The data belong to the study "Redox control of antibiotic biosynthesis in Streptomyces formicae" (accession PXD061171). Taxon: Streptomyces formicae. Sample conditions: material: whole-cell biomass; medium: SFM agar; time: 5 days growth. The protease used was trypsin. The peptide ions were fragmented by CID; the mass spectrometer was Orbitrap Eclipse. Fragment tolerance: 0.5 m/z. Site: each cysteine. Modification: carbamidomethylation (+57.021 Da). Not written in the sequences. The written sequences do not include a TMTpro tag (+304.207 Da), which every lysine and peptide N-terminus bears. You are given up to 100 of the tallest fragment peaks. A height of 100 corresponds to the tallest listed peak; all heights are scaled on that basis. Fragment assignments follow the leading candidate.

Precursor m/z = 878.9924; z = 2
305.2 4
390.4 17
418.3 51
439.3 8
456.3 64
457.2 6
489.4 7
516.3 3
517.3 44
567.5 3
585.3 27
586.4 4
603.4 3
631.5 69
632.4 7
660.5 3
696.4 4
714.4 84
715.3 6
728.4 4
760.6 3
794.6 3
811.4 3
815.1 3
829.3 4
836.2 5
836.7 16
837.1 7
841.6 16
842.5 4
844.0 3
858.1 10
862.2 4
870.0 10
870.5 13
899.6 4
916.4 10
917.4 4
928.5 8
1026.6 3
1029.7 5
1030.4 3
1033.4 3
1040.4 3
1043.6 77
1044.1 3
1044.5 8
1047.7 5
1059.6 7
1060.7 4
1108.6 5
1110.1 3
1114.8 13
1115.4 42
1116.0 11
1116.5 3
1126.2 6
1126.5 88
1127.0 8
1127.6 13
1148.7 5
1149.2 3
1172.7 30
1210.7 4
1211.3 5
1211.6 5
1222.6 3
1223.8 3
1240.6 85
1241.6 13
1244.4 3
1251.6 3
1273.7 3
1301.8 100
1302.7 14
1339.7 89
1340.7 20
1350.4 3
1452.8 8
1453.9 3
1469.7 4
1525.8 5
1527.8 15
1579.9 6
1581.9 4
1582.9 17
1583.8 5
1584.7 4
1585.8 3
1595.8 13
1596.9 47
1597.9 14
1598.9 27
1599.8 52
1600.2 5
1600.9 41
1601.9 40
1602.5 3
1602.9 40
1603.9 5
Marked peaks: 456.3 y4, 585.3 y5, 714.4 y6, 916.4 y8, 1126.5 y10, 1240.6 y11, 1339.7 y12, 418.3 b1, 517.3 b2, 631.5 b3, 728.4 b4, 841.6 b5, 928.5 b6, 1043.6 b7, 1172.7 b8, 1301.8 b9, 1469.7 b11, 1582.9 b12, 439.3 y4-NH3, 696.4 y6-H2O, 811.4 y7-H2O, 1108.6 y10-H2O, 1222.6 y11-H2O, 1026.6 b7-NH3, 1452.8 b11-NH3, 390.4 a1, 489.4 a2, 603.4 a3, 1273.7 a9, 870.0 p-H2O++, 457.2 y4 iso1, 586.4 y5 iso1, 632.4 b3 iso1, 715.3 y6 iso1, 842.5 b5 iso1, 917.4 y8 iso1, 1241.6 y11 iso1, 1302.7 b9 iso1, 1340.7 y12 iso1, 1453.9 b11-NH3 iso1, 1583.8 b12 iso1
Proposed peptides: {"LVNPLSDEEPALR": "65%", "LVNPISDEEPALR": "30%"}